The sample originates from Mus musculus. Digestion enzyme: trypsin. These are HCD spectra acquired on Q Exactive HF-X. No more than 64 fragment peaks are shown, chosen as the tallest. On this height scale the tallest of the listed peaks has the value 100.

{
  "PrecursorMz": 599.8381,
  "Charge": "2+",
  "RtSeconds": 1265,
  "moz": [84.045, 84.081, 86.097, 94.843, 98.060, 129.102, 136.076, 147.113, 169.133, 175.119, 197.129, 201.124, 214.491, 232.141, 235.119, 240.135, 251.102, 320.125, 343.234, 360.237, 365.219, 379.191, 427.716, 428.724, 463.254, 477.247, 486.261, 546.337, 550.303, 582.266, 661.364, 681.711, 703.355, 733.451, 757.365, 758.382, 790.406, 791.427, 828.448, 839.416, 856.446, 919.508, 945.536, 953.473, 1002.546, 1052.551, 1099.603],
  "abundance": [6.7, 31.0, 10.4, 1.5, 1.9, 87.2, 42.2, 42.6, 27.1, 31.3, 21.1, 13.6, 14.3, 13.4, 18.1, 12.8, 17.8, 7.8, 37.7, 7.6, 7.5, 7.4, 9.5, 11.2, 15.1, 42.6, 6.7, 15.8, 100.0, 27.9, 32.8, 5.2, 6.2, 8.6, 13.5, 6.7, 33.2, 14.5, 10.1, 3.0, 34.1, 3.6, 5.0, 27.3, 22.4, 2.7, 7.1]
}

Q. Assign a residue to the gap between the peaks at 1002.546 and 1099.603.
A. Difference 97.057, in line with proline (P) (residue mass 97.053).

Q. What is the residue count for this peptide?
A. The peptide is 11 residues long.

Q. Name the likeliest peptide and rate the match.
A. VPGPDRPHPVK
Certainty: secure
Alternatives: none in contention

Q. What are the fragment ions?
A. imm K-NH3 at 84.081; y1-H2O at 129.102; y1 at 147.113; a2 at 169.133; b2 at 197.129; y3 at 343.234; b8++ at 428.724; b9++ at 477.247; y10++ at 550.303; y6 at 733.451; a8 at 828.448; b8-NH3 at 839.416; b8 at 856.446; y8 at 945.536; y9 at 1002.546; b10 at 1052.551; y10 at 1099.603

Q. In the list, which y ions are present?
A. y1, y3, y6, y8, y9 and y10.